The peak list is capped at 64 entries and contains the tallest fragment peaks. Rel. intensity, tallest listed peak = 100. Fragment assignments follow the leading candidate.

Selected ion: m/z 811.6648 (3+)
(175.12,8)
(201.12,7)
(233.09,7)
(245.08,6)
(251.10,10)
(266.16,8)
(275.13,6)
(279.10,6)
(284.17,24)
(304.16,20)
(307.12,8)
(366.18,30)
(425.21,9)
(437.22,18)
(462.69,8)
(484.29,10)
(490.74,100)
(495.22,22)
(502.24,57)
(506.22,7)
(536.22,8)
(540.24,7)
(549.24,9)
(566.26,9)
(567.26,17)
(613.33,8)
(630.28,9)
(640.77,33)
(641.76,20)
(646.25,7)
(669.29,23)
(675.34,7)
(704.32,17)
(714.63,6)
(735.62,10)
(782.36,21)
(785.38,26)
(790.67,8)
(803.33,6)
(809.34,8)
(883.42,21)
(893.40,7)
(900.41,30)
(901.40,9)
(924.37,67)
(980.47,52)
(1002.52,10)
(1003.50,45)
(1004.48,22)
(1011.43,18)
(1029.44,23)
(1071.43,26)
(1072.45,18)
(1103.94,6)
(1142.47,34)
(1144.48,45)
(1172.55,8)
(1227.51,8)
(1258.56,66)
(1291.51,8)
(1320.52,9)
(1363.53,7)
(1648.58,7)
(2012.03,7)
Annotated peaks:
ion	m/z
a2	201.12
y2-18	266.16
y2	284.17
b3	366.18
b9(2+)	462.69
y4	484.29
b4	495.22
y9-18(2+)	506.22
b10(2+)	536.22
b5	566.26
y5	613.33
y11(2+)	646.25
y20(3+)	735.62
y7	785.38
b8	809.34
y8	900.41
b9	924.37
y9-18	1011.43
y9	1029.44
b10	1071.43
b11	1142.47
y10	1144.48
y11-64	1227.51
y11	1291.51
b15	1648.58
Best hit: DLHEAGGEDFAM[Oxidation]DEDGDESIHK
Probability correct: 99%
Modifications: oxidation on M12 | Chemical formula: C99H145N27O43S | Calculated monoisotopic mass: 2431.9710 Da | Error: +0.6 ppm | Bond coverage: 15 of 21 | Protein: RNA-binding protein 8A (RBM8A, Q9Y5S9) | Taxon: Homo sapiens | Neutral mass: 2431.973 Da

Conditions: Sample organism: Homo sapiens. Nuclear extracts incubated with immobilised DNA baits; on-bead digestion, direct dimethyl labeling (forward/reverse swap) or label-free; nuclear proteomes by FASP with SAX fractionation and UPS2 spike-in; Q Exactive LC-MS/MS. Fragmentation by HCD.